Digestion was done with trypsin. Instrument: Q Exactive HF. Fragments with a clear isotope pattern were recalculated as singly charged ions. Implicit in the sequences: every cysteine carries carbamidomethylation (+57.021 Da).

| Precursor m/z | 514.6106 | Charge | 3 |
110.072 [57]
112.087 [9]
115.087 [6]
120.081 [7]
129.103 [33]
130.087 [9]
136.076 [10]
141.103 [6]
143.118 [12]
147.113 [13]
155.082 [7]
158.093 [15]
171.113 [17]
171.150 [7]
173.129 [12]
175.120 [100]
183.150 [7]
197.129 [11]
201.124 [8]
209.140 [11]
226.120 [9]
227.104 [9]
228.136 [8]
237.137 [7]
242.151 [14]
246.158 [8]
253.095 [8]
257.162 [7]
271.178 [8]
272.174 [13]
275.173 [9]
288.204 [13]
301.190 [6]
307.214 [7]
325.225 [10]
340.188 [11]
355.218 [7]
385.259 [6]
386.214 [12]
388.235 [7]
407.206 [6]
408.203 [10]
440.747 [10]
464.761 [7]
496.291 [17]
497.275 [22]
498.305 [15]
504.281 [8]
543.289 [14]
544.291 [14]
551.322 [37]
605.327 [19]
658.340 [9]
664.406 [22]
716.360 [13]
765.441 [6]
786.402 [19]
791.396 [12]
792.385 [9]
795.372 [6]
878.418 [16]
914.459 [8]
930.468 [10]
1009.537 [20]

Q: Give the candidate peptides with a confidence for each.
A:
1) KPVPEISGETTQGAK	confident, 99%

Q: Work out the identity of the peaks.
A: y1-18 129.103, y1-17 130.087, y1 147.113, y2-17 201.124, y3-18 257.162, y3 275.173, b3-18 307.214, b3 325.225, PEI internal 340.188, y5 504.281, b5 551.322, y6 605.327, b6 664.406, y7-18 716.360, y8 791.396, y9 878.418

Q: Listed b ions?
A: b3, b5 and b6.